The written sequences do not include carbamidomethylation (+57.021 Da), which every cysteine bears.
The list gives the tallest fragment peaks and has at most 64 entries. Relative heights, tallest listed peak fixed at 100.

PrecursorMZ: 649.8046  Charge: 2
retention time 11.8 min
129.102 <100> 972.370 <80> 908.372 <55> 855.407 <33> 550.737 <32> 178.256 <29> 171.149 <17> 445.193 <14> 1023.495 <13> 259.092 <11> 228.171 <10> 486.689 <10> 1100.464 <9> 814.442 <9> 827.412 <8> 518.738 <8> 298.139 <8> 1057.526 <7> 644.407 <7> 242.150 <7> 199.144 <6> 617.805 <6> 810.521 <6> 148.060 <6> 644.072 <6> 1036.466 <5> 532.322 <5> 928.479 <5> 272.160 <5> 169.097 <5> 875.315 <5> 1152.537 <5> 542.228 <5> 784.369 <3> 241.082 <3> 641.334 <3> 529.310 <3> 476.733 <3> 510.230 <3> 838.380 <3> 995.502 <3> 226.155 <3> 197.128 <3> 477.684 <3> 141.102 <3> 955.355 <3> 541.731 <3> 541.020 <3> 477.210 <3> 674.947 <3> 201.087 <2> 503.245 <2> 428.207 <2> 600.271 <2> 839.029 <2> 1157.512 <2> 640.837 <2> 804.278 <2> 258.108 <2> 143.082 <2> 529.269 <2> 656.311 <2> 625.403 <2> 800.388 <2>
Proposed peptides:
  VVKPATM[Oxidation]SNNAE with a sodium ion in place of a proton (+21.982 Da); the site is not settled | high, 90%
Taxon: Staphylococcus aureus
Annotated peaks:
129.102 <100>[unknown] 972.370 <80>[y9] 908.372 <55>[y9-CH4SO] 855.407 <33>[unknown] 550.737 <32>[y10++] 178.256 <29>[unknown] 171.149 <17>[a2] 445.193 <14>[unknown] 1023.495 <13>[unknown] 259.092 <11>[unknown] 228.171 <10>[unknown] 486.689 <10>[unknown] 1100.464 <9>[y10] 814.442 <9>[unknown] 827.412 <8>[unknown] 518.738 <8>[y10-CH4SO++] 298.139 <8>[unknown] 1057.526 <7>[unknown] 644.407 <7>[unknown] 242.150 <7>[unknown] 199.144 <6>[b2] 617.805 <6>[precursor-CH4SO++] 810.521 <6>[unknown] 148.060 <6>[unknown] 644.072 <6>[unknown] 1036.466 <5>[y10-CH4SO] 532.322 <5>[unknown] 928.479 <5>[unknown] 272.160 <5>[unknown] 169.097 <5>[unknown] 875.315 <5>[y8] 1152.537 <5>[unknown] 542.228 <5>[y10-NH3++] 784.369 <3>[unknown] 241.082 <3>[y2] 641.334 <3>[unknown] 529.310 <3>[unknown] 476.733 <3>[unknown] 510.230 <3>[unknown] 838.380 <3>[unknown] 995.502 <3>[unknown] 226.155 <3>[unknown] 197.128 <3>[unknown] 477.684 <3>[unknown] 141.102 <3>[unknown] 955.355 <3>[unknown] 541.731 <3>[y10-H2O++] 541.020 <3>[unknown] 477.210 <3>[unknown] 674.947 <3>[unknown] 201.087 <2>[unknown] 503.245 <2>[unknown] 428.207 <2>[unknown] 600.271 <2>[y11++] 839.029 <2>[unknown] 1157.512 <2>[unknown] 640.837 <2>[unknown] 804.278 <2>[y7] 258.108 <2>[unknown] 143.082 <2>[unknown] 529.269 <2>[unknown] 656.311 <2>[unknown] 625.403 <2>[unknown] 800.388 <2>[unknown]

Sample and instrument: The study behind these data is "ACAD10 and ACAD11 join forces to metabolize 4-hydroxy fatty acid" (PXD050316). Taxonomy: Homo sapiens. The study examines how ACAD10 and ACAD11 metabolize 4-hydroxy fatty acids and how ACAD10 is internally cleaved during maturation. This dataset contains proteomic analysis of HA-tagged ACAD10 pulled down from HepG2 cells, used to map the internal cleavage site of ACAD10 by searching with trypsin or GluC (semi-specific) digestion settings. Recorded for this sample: material: cell lysate affinity pull-down; extract: anti-HA pull-down. Protein digestion was performed with Glu-C. Fragment spectra were generated by HCD and measured on Orbitrap Fusion Lumos.